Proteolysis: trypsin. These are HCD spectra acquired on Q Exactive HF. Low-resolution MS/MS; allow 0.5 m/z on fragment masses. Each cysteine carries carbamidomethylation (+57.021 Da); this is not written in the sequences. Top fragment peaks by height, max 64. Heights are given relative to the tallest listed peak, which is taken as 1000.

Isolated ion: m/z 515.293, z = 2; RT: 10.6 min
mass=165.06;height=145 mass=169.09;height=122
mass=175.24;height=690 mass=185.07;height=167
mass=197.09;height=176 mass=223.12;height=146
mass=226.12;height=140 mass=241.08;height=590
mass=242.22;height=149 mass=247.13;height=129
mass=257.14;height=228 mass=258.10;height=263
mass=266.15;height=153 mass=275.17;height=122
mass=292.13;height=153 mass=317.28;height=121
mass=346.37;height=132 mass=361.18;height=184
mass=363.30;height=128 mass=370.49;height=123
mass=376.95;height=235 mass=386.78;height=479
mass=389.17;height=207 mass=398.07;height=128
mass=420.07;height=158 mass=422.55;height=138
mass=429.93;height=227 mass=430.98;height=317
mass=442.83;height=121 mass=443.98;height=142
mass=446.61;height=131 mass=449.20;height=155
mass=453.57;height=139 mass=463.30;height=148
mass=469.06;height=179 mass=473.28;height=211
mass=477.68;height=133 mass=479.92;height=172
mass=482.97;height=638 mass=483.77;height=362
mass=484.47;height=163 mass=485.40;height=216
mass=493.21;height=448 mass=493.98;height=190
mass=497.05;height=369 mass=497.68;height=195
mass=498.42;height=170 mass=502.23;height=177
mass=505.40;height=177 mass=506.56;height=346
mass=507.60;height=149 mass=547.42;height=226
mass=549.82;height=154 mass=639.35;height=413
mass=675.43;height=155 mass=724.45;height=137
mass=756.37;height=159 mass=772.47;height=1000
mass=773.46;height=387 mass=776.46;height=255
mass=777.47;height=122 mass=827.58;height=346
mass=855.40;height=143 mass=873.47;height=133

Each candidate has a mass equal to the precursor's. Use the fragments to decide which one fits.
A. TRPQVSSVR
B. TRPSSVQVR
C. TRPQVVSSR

A
b and y ions with a match: 12 for A, 7 for B and 10 for C.

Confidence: 99%
Annotated peaks: 175.24 y1; 241.08 b2-NH3; 257.14 y2-NH3; 258.10 b2; 361.18 y3; 386.78 y7²⁺; 506.56 p-H2O²⁺; 547.42 y5; 675.43 y6; 756.37 b7; 772.47 y7; 773.46 y7 13C; 855.40 b8